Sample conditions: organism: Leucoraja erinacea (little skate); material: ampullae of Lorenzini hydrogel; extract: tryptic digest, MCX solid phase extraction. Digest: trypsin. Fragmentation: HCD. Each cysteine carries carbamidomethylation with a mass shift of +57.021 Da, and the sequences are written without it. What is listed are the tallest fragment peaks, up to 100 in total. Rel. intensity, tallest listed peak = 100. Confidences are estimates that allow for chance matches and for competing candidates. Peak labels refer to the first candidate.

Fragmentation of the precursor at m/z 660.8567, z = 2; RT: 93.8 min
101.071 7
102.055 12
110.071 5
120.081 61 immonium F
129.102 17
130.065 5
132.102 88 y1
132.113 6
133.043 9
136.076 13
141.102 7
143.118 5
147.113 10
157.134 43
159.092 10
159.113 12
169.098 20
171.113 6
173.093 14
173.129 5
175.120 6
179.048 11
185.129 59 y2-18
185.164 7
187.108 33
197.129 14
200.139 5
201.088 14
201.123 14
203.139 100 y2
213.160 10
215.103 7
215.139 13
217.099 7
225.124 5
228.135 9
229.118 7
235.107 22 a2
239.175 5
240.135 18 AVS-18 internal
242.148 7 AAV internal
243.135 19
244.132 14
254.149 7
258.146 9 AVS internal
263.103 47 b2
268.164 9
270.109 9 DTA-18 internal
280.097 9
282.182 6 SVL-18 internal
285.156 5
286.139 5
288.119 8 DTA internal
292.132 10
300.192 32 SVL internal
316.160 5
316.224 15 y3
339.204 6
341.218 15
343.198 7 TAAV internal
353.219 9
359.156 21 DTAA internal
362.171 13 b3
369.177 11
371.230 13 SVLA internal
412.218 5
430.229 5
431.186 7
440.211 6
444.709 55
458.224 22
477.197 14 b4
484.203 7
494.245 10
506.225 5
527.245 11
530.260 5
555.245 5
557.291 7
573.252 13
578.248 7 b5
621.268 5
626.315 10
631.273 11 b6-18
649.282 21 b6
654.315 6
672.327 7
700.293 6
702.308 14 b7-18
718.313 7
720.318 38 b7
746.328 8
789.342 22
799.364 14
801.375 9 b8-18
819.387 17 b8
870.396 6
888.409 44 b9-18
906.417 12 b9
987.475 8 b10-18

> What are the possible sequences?
FDVDTAAVSVLAL (99%)